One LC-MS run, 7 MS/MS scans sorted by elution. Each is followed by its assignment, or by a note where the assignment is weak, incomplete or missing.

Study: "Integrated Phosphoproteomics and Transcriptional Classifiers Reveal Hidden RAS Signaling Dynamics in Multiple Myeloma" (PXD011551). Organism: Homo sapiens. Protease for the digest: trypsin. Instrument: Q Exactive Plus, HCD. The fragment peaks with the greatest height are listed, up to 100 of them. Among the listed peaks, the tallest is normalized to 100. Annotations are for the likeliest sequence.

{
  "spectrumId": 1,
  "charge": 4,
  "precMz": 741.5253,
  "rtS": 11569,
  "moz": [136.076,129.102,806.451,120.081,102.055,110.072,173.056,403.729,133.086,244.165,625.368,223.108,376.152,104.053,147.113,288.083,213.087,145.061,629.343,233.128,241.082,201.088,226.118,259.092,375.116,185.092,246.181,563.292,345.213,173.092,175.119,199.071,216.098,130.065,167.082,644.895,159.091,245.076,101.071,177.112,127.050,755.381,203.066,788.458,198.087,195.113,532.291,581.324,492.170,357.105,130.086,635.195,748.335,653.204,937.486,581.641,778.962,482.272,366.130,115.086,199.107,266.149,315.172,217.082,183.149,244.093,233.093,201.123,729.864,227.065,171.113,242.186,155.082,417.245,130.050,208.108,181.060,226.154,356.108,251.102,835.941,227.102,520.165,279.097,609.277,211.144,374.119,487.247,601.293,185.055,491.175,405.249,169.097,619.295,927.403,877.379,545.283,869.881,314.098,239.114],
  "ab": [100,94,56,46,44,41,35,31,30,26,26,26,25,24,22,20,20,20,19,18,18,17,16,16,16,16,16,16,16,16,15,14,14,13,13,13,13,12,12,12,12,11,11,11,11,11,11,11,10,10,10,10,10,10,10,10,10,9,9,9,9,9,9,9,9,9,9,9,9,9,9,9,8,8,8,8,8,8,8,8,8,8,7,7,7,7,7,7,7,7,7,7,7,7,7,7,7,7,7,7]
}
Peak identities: 147.113 [y(1)], 244.165 [y(2)], 345.213 [y(3)], 482.272 [y(4)], 806.451 [y(7)], 403.729 [y(7)++], 937.486 [y(8)], 173.056 [b(2)], 288.083 [b(3)], 375.116 [b(4)], 653.204 [b(6)], 129.102 [y(1)-H2O], 130.086 [y(1)-NH3], 226.154 [y(2)-H2O], 233.128 [y(4)-NH3++], 357.105 [b(4)-H2O], 520.165 [b(5)-H2O], 635.195 [b(6)-H2O], 145.061 [a(2)], 366.130 [DSY internal], 376.152 [YDP internal], 491.175 [DPYD internal], 563.292 [PQVHT internal], 101.071 [imm. Q], 102.055 [imm. E], 104.053 [imm. M], 110.072 [imm. H], 120.081 [imm. F], 136.076 [imm. Y]
Putative peptide: DGDSYDPYDFS(ph)DT(ph)EEEMPQVHTPK picked at isotope +1
Certainty: 40%
Not ruled out: DGDSYDPY(ph)DFS(ph)DTEEEMPQVHTPK picked at isotope +1 [35%]; DGDSYDPY(ph)DFSDT(ph)EEEMPQVHTPK picked at isotope +1 [10%]
The fragments leave the site open.

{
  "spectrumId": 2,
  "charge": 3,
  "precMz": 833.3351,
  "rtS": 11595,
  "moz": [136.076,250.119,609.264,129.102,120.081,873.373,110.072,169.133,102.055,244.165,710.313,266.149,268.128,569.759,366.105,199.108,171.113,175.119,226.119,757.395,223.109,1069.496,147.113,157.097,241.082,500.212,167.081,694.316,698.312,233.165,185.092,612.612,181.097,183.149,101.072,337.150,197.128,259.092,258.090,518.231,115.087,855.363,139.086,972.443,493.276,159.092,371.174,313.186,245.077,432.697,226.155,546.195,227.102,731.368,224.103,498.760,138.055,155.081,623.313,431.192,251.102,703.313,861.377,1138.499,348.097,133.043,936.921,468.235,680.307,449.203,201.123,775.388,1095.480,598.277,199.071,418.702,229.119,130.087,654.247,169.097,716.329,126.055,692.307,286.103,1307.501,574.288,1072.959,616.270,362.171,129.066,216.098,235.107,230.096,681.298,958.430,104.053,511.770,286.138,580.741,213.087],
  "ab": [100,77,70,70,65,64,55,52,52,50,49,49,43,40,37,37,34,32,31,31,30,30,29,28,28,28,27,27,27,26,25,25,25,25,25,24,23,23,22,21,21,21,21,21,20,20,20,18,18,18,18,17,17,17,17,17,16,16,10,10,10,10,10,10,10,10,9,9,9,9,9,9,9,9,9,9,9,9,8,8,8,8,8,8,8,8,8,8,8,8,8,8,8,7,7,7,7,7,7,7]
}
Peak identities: 147.113 [y(1)], 244.165 [y(2)], 609.264 [y(5)], 710.313 [y(6)], 873.373 [y(7)], 972.443 [y(8)], 1069.496 [y(9)], 251.102 [b(2)], 449.203 [b(4)], 129.102 [y(1)-H2O], 130.087 [y(1)-NH3], 226.155 [y(2)-H2O], 313.186 [y(3)-H3PO4], 157.097 [y(3)-H3PO4++], 692.307 [y(6)-H2O], 855.363 [y(7)-H2O], 569.759 [y(10)-H3PO4++], 431.192 [b(4)-H2O], 716.329 [b(7)-H2O], 223.109 [a(2)], 268.128 [SPT-H2O internal], 286.138 [SPT internal], 348.097 [S(ph)PT-H2O internal], 362.171 [PTY internal], 366.105 [S(ph)PT internal], 136.076 [imm. Y]
Putative peptide: YSPTSPTYS(ph)PTS(ph)PVYTPTS(ph)PK
Certainty: 70%
Not ruled out: YSPTS(ph)PTYS(ph)PTSPVYTPTS(ph)PK [10%]; YSPTSPTYSPT(ph)S(ph)PVYTPTS(ph)PK [5%]
The fragments leave the site open.

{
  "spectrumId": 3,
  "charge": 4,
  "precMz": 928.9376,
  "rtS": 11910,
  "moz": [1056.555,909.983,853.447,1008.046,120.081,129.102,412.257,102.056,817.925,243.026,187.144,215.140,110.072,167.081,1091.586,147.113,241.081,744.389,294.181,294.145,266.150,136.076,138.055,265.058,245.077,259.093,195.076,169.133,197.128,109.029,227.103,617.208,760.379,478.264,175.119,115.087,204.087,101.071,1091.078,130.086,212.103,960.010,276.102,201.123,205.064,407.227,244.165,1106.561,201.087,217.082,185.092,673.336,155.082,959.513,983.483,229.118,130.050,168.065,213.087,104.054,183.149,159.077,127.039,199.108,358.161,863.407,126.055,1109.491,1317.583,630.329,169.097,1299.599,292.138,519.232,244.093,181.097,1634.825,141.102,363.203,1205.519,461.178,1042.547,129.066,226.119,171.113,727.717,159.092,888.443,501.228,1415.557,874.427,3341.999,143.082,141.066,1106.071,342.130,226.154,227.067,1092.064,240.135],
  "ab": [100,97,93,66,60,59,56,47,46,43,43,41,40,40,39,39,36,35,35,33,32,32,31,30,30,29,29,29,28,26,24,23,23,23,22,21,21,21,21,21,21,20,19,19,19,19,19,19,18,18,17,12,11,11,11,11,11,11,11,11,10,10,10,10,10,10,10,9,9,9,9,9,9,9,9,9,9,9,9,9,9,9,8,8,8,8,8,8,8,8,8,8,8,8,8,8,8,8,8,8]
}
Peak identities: 147.113 [y(1)], 294.181 [y(2)], 744.389 [y(13)++], 1634.825 [y(14)], 817.925 [y(14)++], 853.447 [y(15)++], 909.983 [y(16)++], 959.513 [y(17)++], 1008.046 [y(18)++], 760.379 [y(20)+++], 159.077 [b(2)], 617.208 [b(6)], 129.102 [y(1)-H2O], 130.086 [y(1)-NH3], 1042.547 [y(19)-H3PO4++], 1091.078 [y(20)-H3PO4++], 141.066 [b(2)-H2O], 519.232 [b(6)-H3PO4], 1415.557 [b(14)-H2O], 292.138 [PGH internal], 358.161 [LED internal], 461.178 [PS(ph)PV internal], 102.056 [imm. E], 110.072 [imm. H], 120.081 [imm. F], 136.076 [imm. Y], 960.010 [y(17)++ isotope], 1091.586 [y(20)-H3PO4++ isotope]
Putative peptide: ASS(ph)PGHPAFLEDGSPS(ph)PVLAFAASPRPNHSYIFK picked at isotope +1
Certainty: 80%
Not ruled out: ASS(ph)PGHPAFLEDGS(ph)PSPVLAFAASPRPNHSYIFK picked at isotope +1 [5%]; AS(ph)SPGHPAFLEDGSPS(ph)PVLAFAASPRPNHSYIFK picked at isotope +1 [5%]
The fragments leave the site open.

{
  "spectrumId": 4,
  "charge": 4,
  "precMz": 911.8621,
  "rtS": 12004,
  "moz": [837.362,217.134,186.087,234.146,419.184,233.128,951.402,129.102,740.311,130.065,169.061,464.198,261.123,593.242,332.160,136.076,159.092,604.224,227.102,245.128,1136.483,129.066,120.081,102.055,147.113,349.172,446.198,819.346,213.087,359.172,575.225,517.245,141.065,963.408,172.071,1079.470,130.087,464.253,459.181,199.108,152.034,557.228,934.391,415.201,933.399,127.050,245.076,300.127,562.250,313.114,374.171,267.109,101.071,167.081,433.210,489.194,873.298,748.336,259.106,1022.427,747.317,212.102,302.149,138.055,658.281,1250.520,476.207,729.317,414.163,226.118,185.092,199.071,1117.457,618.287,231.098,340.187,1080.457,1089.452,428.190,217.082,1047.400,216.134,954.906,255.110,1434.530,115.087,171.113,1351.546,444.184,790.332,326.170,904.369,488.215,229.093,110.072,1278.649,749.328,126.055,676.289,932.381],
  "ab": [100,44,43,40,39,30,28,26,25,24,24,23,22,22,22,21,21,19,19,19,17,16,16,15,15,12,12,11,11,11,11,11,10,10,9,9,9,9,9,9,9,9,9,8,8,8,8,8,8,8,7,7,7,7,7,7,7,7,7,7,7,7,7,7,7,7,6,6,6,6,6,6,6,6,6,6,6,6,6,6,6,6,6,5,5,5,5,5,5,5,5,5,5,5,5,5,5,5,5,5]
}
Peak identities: 147.113 [y(1)], 234.146 [y(2)], 349.172 [y(3)], 464.198 [y(4)], 593.242 [y(5)], 740.311 [y(6)], 837.362 [y(7)], 419.184 [y(7)++], 951.402 [y(8)], 476.207 [y(8)++], 1022.427 [y(9)], 1079.470 [y(10)], 1136.483 [y(11)], 676.289 [y(13)++], 963.408 [y(19)++], 186.087 [b(2)], 446.198 [b(4)], 517.245 [b(5)], 618.287 [b(6)], 933.399 [b(8)], 129.102 [y(1)-H2O], 130.087 [y(1)-NH3], 216.134 [y(2)-H2O], 575.225 [y(5)-H2O], 819.346 [y(7)-H2O], 934.391 [y(8)-NH3], 954.906 [y(19)-NH3++], 169.061 [b(2)-NH3], 428.190 [b(4)-H2O], 729.317 [b(7)-H2O], 1117.457 [b(10)-H2O], 129.066 [GA internal], 172.071 [GN internal], 199.071 [SE-H2O internal], 212.102 [NP internal], 213.087 [TE-H2O internal], 217.082 [SE internal], 217.134 [PF-CO internal], 226.118 [QP internal], 229.093 [NGG internal], 231.098 [TE internal], 233.128 [PY-CO internal], 245.076 [DE internal], 245.128 [PF internal], 261.123 [PY internal], 300.127 [NGGA internal], 302.149 [PFG internal], 332.160 [PYA internal], 359.172 [NPF internal], 374.171 [PFE internal], 433.210 [PYAT internal], 488.215 [ATEW internal], 562.250 [PYATE internal], 604.224 [PFEDD internal], 101.071 [imm. Q], 102.055 [imm. E], 120.081 [imm. F], 136.076 [imm. Y], 159.092 [imm. W]
Putative peptide: GQPYATEWSDDES(ph)GNPFGGSETNGGANPFEDDSK picked at isotope +2
Certainty: 50%
Not ruled out: GQPYATEWS(ph)DDESGNPFGGSETNGGANPFEDDSK picked at isotope +2 [45%]
The fragments leave the site open.

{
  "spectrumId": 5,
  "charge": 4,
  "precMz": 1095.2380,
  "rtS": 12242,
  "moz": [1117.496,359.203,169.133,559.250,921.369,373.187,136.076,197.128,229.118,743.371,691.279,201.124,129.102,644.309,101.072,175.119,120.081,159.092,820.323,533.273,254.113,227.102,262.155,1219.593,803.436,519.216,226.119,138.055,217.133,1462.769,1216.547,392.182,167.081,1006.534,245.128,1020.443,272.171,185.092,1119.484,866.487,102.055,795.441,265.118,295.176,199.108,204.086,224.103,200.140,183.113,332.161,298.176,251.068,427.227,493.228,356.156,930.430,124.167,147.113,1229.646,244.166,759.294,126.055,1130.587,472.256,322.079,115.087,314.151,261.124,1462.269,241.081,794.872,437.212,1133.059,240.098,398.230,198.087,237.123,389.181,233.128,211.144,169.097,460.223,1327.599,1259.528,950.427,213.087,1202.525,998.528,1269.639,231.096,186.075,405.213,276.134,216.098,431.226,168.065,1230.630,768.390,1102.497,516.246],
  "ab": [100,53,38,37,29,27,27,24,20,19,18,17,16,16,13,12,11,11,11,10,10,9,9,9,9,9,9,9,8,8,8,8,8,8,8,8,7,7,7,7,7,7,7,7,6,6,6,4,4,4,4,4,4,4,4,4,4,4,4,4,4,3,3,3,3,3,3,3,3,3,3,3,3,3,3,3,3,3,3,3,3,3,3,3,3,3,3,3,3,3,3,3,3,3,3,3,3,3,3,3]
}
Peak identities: 175.119 [y(1)], 262.155 [y(2)], 359.203 [y(3)], 691.279 [y(6)], 820.323 [y(7)], 921.369 [y(8)], 1020.443 [y(9)], 1117.496 [y(10)], 559.250 [y(10)++], 1216.547 [y(11)], 794.872 [y(14)++], 930.430 [y(17)++], 229.118 [b(2)], 392.182 [b(3)], 493.228 [b(4)], 1259.528 [b(22)++], 245.128 [y(2)-NH3], 1327.599 [y(12)-NH3], 201.124 [a(2)], 167.081 [PS-H2O internal], 169.133 [PV-CO internal], 185.092 [PS internal], 197.128 [PV internal], 199.108 [TP internal], 213.087 [DP internal], 231.096 [TE internal], 233.128 [PY-CO internal], 237.123 [YT-CO internal], 261.124 [PY internal], 265.118 [YT internal], 276.134 [FQ internal], 298.176 [PVT internal], 314.151 [SPF-H2O internal], 322.079 [GS(ph)P internal], 332.161 [SPF internal], 373.187 [PFQ internal], 437.212 [EGLH internal], 472.256 [PFQV internal], 516.246 [PSSPF internal], 101.072 [imm. Q], 102.055 [imm. E], 120.081 [imm. F], 136.076 [imm. Y]
Putative peptide: VEYTPYEEGLHSVDVTYDGS(ph)PVPSSPFQVPVTEGC(cam)DPSR picked at isotope +1
Certainty: 40%
Not ruled out: VEYTPY(ph)EEGLHSVDVTYDGSPVPSSPFQVPVTEGC(cam)DPSR picked at isotope +1 [15%]; VEYTPYEEGLHS(ph)VDVTYDGSPVPSSPFQVPVTEGC(cam)DPSR picked at isotope +1 [15%]; VEYTPYEEGLHSVDVTY(ph)DGSPVPSSPFQVPVTEGC(cam)DPSR picked at isotope +1 [5%]
The fragments leave the site open.

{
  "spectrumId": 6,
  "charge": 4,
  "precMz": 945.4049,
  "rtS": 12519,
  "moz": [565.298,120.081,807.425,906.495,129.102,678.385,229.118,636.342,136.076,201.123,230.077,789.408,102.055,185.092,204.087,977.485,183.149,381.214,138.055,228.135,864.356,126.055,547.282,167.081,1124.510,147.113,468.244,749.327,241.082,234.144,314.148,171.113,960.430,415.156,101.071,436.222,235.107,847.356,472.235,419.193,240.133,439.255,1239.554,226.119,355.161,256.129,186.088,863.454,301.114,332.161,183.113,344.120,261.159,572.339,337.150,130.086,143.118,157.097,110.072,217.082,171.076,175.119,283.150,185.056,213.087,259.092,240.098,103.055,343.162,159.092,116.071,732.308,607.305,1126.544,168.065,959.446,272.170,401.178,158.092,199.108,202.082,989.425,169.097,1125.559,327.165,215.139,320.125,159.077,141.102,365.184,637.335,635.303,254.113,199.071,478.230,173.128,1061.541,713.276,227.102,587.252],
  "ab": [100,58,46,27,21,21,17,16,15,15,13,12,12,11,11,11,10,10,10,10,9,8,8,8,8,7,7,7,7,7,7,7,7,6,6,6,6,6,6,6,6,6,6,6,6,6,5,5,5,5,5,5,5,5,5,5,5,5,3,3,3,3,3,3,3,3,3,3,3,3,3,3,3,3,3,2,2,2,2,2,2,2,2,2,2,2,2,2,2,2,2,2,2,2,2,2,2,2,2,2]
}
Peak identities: 147.113 [y(1)], 234.144 [y(2)], 381.214 [y(3)], 468.244 [y(4)], 565.298 [y(5)], 283.150 [y(5)++], 678.385 [y(6)], 807.425 [y(7)], 906.495 [y(8)], 229.118 [b(2)], 472.235 [b(4)], 635.303 [b(5)], 1239.554 [b(10)], 129.102 [y(1)-H2O], 130.086 [y(1)-NH3], 547.282 [y(5)-H2O], 789.408 [y(7)-H2O], 847.356 [b(7)-NH3], 959.446 [b(8)-H2O], 960.430 [b(8)-NH3], 201.123 [a(2)], 607.305 [a(5)], 143.118 [AV-CO internal], 157.097 [PS-CO internal], 158.092 [NA-CO internal], 167.081 [PS-H2O internal], 171.113 [AV internal], 185.092 [PS internal], 186.088 [NA internal], 202.082 [ND-CO internal], 228.135 [LN internal], 230.077 [ND internal], 235.107 [SF internal], 261.159 [LF internal], 301.114 [DNA internal], 314.148 [PSF-H2O internal], 320.125 [FDG internal], 332.161 [PSF internal], 343.162 [NDL internal], 344.120 [NDN internal], 415.156 [NDNA internal], 419.193 [PSFS internal], 439.255 [VEIP internal], 102.055 [imm. E], 120.081 [imm. F], 136.076 [imm. Y]
Putative peptide: VEKDYNDLFDGDDM(ox)S(ph)NAGDFLNDNAVEIPSFSK picked at isotope +1
Certainty: 80%
Not ruled out: nothing close

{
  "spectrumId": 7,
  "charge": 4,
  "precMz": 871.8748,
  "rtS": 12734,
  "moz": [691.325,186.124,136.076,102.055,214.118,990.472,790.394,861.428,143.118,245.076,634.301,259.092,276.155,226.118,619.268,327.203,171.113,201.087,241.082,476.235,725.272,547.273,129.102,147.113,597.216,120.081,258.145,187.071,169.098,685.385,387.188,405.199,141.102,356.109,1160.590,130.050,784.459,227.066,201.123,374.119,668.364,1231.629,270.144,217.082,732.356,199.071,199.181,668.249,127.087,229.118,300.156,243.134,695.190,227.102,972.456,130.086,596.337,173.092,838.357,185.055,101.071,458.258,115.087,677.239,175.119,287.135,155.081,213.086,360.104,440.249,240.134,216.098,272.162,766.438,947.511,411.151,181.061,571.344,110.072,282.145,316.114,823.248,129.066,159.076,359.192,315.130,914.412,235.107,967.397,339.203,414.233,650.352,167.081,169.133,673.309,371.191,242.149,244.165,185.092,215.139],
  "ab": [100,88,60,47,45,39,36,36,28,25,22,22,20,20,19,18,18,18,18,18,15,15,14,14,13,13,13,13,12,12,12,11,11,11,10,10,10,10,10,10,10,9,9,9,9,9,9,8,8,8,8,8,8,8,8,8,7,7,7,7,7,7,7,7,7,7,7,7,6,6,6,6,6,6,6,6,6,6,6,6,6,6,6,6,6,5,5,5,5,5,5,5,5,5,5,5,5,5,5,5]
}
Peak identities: 147.113 [y(1)], 276.155 [y(2)], 405.199 [y(3)], 476.235 [y(4)], 547.273 [y(5)], 634.301 [y(6)], 691.325 [y(7)], 790.394 [y(8)], 861.428 [y(9)], 990.472 [y(10)], 1160.590 [y(12)], 1231.629 [y(13)], 214.118 [b(2)], 327.203 [b(3)], 414.233 [b(4)], 685.385 [b(7)], 784.459 [b(8)], 947.511 [b(9)], 129.102 [y(1)-H2O], 130.086 [y(1)-NH3], 258.145 [y(2)-H2O], 387.188 [y(3)-H2O], 673.309 [y(7)-H2O], 972.456 [y(10)-H2O], 914.412 [y(19)-H3PO4++], 596.337 [b(6)-H2O], 668.364 [b(7)-NH3], 766.438 [b(8)-H2O], 186.124 [a(2)], 101.071 [AG-CO internal], 129.066 [AG internal], 143.118 [AV-CO internal], 159.076 [SA internal], 171.113 [AV internal], 173.092 [AE-CO internal], 187.071 [GE internal], 201.087 [AE internal], 201.123 [LS internal], 215.139 [IE-CO internal], 216.098 [GSA internal], 217.082 [ED-CO internal], 227.066 [ED-H2O internal], 227.102 [EP internal], 235.107 [YA internal], 241.082 [EE-H2O internal], 242.149 [AGI internal], 243.134 [IE internal], 245.076 [ED internal], 259.092 [EE internal], 272.162 [SLA internal], 282.145 [GIE-H2O internal], 287.135 [GSAA internal], 300.156 [GIE internal], 315.130 [GEAG internal], 316.114 [AED internal], 359.192 [SSLA internal], 371.191 [EAGI internal], 695.190 [PES(ph)DGE internal], 102.055 [imm. E], 136.076 [imm. Y]
Putative peptide: NVLSSLAVYAEDS(ph)EPES(ph)DGEAGIEAVGSAAEEK picked at isotope +1
Certainty: 90%
Not ruled out: NVLSSLAVY(ph)AEDSEPES(ph)DGEAGIEAVGSAAEEK picked at isotope +1 [5%]
The fragments leave the site open.
Calculated monoisotopic mass: 3482.4539 Da
Cleavages seen: 18 of 32